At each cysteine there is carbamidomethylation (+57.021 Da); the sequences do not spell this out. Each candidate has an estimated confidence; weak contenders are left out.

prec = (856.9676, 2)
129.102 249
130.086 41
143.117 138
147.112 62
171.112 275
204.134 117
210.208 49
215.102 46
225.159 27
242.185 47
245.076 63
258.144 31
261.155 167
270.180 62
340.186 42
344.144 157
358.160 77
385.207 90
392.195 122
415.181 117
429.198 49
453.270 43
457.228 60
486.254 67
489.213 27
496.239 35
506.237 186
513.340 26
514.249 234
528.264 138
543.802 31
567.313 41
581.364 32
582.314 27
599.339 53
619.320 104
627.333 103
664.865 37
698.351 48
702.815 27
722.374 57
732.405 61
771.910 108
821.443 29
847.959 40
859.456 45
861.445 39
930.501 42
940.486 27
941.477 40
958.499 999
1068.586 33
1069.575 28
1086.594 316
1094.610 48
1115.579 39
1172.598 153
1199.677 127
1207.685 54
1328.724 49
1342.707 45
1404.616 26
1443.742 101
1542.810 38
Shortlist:
* LGSLGLGGGAASGGGGGGLLGK, probability 90%
Modified residues: none
Chemical formula: C72H125N23O25
Calculated monoisotopic mass: 1711.9217 Da
Error: -0.6 ppm
Cleavages seen: 9 of 21
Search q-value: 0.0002
Protein match: Titin-like isoform X3 (LOC116288075, A0A6P8HDK5)
Position in protein: 14178-14199
Precursor neutral mass: 1711.921 Da
Peak annotations:
129.102 249 <y1-18>
130.086 41 <y1-17>
143.117 138 <a2>
147.112 62 <y1>
171.112 275 <b2>
204.134 117 <y2>
210.208 49 <?>
215.102 46 <?>
225.159 27 <?>
242.185 47 <?>
245.076 63 <?>
258.144 31 <b3>
261.155 167 <?>
270.180 62 <?>
340.186 42 <?>
344.144 157 <?>
358.160 77 <?>
385.207 90 <?>
392.195 122 <?>
415.181 117 <?>
429.198 49 <?>
453.270 43 <?>
457.228 60 <?>
486.254 67 <?>
489.213 27 <?>
496.239 35 <?>
506.237 186 <?>
513.340 26 <?>
514.249 234 <?>
528.264 138 <?>
543.802 31 <?>
567.313 41 <?>
581.364 32 <?>
582.314 27 <?>
599.339 53 <?>
619.320 104 <?>
627.333 103 <?>
664.865 37 <?>
698.351 48 <?>
702.815 27 <?>
722.374 57 <?>
732.405 61 <?>
771.910 108 <y20^2>
821.443 29 <?>
847.959 40 <prec-18^2>
859.456 45 <y11>
861.445 39 <?>
930.501 42 <y12>
940.486 27 <?>
941.477 40 <?>
958.499 999 <?>
1068.586 33 <?>
1069.575 28 <?>
1086.594 316 <?>
1094.610 48 <?>
1115.579 39 <y15>
1172.598 153 <y16>
1199.677 127 <?>
1207.685 54 <?>
1328.724 49 <?>
1342.707 45 <y18>
1404.616 26 <?>
1443.742 101 <?>
1542.810 38 <y20>

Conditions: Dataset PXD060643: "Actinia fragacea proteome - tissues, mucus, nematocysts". The sample material stems from Actinia fragacea. Sample details: material: nematocysts; extract: SDT buffer protein extract, trypsin digest. Proteins were cut into peptides with trypsin. The instrument in this experiment was Q Exactive HF.